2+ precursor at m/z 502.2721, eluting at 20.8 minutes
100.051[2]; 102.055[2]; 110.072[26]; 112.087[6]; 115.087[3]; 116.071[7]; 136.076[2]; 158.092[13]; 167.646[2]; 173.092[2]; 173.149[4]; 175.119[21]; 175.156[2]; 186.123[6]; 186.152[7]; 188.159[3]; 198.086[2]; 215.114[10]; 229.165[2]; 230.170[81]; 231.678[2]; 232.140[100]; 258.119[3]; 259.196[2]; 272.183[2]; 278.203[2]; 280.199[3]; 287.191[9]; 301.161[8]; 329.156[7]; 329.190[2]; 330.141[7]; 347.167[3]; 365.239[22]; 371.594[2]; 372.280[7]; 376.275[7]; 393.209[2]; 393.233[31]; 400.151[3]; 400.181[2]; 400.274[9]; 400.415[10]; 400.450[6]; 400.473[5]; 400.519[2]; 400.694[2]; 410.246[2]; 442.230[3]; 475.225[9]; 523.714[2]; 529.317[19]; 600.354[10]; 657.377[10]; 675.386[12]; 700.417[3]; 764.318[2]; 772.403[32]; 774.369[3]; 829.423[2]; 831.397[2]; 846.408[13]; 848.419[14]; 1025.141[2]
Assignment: [TMT6plex]-GLEAGN[Deamidated]GR - confident, 99%
Elemental formula: C38[13C]4H71N12[15N]O15; Monoisotopic mass: 1002.5297 Da; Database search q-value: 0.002; Residues whose order the peaks leave open: none
Fragment matches: 232.14: y2 | 230.17: intact tag | 772.40: b6 | 175.12: y1 | 529.32: b3 | 158.09: y1-17 | 600.35: b4 | 215.11: y2-17 | 657.38: b5 | 287.19: b1 | 400.27: b2 | 475.23: y5 | 372.28: a2 | 329.16: y3-18 | 330.14: y3-17 | 112.09: R-17 immonium | 347.17: y3 | 259.20: a1 | 829.42: b7 | 102.06: E immonium

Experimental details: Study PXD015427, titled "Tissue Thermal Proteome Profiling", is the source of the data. Material from Rattus norvegicus was analysed. For digestion, trypsin was used. Mass spectrometer: Q Exactive. Fragmentation method: HCD.